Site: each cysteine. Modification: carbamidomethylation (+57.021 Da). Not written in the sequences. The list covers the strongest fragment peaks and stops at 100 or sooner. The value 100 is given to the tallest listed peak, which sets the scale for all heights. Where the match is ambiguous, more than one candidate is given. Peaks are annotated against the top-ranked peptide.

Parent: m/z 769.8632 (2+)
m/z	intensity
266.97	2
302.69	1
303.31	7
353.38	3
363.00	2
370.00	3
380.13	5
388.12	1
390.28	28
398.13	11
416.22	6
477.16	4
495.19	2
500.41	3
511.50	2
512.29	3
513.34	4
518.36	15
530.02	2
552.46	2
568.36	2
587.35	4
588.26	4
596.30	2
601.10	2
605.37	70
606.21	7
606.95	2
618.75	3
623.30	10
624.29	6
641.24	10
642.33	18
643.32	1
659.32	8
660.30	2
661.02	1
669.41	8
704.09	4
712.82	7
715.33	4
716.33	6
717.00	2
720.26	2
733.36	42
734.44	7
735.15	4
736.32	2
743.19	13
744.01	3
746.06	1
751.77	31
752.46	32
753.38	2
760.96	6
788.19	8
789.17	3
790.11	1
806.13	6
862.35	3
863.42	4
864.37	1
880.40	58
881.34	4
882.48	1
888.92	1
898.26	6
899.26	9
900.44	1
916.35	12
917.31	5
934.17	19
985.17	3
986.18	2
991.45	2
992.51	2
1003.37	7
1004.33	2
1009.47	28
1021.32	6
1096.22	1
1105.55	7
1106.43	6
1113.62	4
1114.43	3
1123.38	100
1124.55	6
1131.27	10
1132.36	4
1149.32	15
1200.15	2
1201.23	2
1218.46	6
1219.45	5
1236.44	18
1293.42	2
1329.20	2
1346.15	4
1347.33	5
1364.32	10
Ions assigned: 390.28 -> y4, 518.36 -> y5, 605.37 -> y6, 733.36 -> y7, 880.40 -> y8, 1009.47 -> y9, 1123.38 -> y10, 669.41 -> y12²⁺, 712.82 -> y13²⁺, 416.22 -> b5, 659.32 -> b7, 934.17 -> b9, 1021.32 -> b10, 1149.32 -> b11, 1364.32 -> b14, 587.35 -> y6-H2O, 715.33 -> y7-H2O, 716.33 -> y7-NH3, 862.35 -> y8-H2O, 863.42 -> y8-NH3, 991.45 -> y9-H2O, 1105.55 -> y10-H2O, 398.13 -> b5-H2O, 512.29 -> b6-H2O, 513.34 -> b6-NH3, 641.24 -> b7-H2O, 642.33 -> b7-NH3, 788.19 -> b8-H2O, 916.35 -> b9-H2O, 1003.37 -> b10-H2O, 1236.44 -> b12 or y11, 760.96 -> precursor-H2O²⁺, 606.21 -> y6+i, 643.32 -> b7-NH3+i, 660.30 -> b7+i, 734.44 -> y7+i, 864.37 -> y8-NH3+i, 881.34 -> y8+i, 1124.55 -> y10+i
Sequence: GGSTINEFQSQSGAR 0.99
Mods: none
Elemental formula: C62H99N21O25
Explained intensity: 68%
Backbone bonds with an ion: 10 of 14
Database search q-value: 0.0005
Order not shown by the fragments: T4-I5, S12-A14

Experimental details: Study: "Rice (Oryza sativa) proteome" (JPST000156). Species sampled: Oryza sativa. Conditions of this sample: material: undifferentiated cultured cells; extract: tryptic digest; fraction: SCX fraction 2. Enzymatic digestion was performed using trypsin. Spectra from LTQ Orbitrap. Fragments were measured at unit resolution, so match them within 0.5 m/z.